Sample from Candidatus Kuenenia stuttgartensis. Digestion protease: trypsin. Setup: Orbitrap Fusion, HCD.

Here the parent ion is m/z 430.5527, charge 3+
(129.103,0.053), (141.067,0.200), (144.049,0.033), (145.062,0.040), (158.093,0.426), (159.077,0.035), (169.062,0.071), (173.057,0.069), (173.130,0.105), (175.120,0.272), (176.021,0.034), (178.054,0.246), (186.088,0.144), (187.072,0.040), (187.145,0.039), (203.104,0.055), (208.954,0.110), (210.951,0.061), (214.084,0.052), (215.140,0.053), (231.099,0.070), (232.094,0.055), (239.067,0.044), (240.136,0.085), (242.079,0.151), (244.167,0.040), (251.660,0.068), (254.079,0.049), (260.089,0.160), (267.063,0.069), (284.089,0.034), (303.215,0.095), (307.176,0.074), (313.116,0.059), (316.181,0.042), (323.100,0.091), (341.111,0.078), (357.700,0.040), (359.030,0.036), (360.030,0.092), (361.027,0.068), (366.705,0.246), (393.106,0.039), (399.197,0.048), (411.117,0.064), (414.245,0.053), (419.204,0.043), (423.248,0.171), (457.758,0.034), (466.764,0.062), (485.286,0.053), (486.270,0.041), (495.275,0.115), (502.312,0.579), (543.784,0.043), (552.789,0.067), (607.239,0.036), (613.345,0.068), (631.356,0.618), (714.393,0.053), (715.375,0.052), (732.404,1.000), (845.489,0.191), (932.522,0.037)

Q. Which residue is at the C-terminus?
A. That is arginine (R).

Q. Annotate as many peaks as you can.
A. internal-GS 145.062, a2 158.093, internal-AD-CO 159.077, b2-NH3 169.062, internal-DG 173.057, y1 175.120, b2 186.088, internal-AD 187.072, internal-LT-CO 187.145, internal-TE-CO 203.104, internal-LT 215.140, internal-TE 231.099, internal-DGS-H2O 242.079, y4^2+ 251.660, internal-DGS 260.089, b3-NH3 284.089, y2 303.215, y5-H2O^2+ 307.176, y5^2+ 316.181, b4-NH3 341.111, y6-H2O^2+ 357.700, y6^2+ 366.705, y3-NH3 414.245, y7^2+ 423.248, y8-H2O^2+ 457.758, y8^2+ 466.764, y4-NH3 485.286, y9-H2O^2+ 486.270, y9^2+ 495.275, y4 502.312, y10-H2O^2+ 543.784, y10^2+ 552.789, y5-H2O 613.345, y5 631.356, y6-H2O 714.393, y6-NH3 715.375, y6 732.404, y7 845.489, y8 932.522

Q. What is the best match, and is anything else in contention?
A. {"NADGSLTEAQKR": 0.99}